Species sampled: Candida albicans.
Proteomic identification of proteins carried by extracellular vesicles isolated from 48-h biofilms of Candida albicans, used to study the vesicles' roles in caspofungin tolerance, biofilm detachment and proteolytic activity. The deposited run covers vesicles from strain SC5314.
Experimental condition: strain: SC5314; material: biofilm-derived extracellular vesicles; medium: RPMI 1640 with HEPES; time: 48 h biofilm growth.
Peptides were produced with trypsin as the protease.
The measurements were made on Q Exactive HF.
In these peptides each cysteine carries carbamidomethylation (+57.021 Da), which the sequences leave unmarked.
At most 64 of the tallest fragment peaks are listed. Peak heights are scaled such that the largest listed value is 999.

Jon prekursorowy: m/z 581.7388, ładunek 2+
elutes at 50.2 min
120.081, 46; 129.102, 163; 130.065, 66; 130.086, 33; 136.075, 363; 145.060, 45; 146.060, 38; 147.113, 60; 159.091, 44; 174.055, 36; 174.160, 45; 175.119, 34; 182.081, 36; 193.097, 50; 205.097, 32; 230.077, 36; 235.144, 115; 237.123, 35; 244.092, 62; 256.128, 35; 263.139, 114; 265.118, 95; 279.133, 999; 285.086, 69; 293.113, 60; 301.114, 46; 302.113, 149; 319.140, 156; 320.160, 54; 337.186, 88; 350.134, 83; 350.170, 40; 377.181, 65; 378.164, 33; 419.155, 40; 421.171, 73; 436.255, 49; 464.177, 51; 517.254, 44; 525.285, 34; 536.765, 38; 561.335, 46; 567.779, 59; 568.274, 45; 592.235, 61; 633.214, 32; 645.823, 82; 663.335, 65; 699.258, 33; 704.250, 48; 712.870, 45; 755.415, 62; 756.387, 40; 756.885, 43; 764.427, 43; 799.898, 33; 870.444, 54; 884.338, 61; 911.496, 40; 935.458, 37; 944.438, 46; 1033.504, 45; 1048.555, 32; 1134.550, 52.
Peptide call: YEGAYDNAPY
Confidence: 99%
Other candidates: none found
Calculated monoisotopic mass: 1161.4615 Da
Bond coverage: 7 of 9
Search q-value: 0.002
Taxon: Candida albicans
Observed mass: 1161.463 Da
Termini: one end was not made by the enzyme
Residues whose order the peaks leave open: Y1-E2, Y5-D6
Fragment matches: 136.075: imm(Y); 182.081: y1; 265.118: a2; 279.133: y2; 293.113: b2; 301.114: internal DNA; 350.134: b3; 350.170: y3; 421.171: b4; 464.177: internal AYDN; 699.258: b6; 884.338: b8